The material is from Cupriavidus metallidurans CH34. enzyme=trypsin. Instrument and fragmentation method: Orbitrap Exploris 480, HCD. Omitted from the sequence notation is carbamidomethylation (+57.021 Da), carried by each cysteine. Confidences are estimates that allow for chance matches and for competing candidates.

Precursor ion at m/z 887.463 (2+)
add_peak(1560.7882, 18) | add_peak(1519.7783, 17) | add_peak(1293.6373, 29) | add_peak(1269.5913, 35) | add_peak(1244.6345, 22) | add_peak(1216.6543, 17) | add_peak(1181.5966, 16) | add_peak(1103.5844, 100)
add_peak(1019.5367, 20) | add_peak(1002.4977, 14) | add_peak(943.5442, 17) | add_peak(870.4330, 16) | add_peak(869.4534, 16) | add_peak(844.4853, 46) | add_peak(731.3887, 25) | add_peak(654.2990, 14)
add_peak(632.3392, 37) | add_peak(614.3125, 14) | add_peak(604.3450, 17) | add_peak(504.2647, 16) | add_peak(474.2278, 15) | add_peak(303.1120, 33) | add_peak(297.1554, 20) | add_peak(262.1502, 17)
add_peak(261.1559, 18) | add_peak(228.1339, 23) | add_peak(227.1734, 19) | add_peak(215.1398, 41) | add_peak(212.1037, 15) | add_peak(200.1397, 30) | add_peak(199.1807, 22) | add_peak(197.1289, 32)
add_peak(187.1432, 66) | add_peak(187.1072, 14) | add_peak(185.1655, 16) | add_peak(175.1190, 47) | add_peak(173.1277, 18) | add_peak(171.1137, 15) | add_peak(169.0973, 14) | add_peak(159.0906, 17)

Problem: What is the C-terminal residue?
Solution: Arginine, R.

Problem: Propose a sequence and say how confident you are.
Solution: {"TINDNICVLVQIESR": "99%"}

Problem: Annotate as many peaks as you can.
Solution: y1 175.1190, a2 187.1432, b2-H2O 197.1289, int. IN-CO 200.1397, b2 215.1398, int. IN 228.1339, y2 262.1502, y5 632.3392, b6-NH3 654.2990, y7 844.4853, y8 943.5442, y9 1103.5844, y10 1216.6543

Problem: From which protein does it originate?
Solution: Alpha-dehydro-beta-deoxy-D-glucarate aldolase (garL, Q1LMW0), residues 146 to 160.

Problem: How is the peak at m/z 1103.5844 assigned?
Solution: The ion y9 gives the peak at m/z 1103.5844; it corresponds to the last 9 residues (CVLVQIESR), charge 1+.

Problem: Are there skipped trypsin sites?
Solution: Missed sites: 0.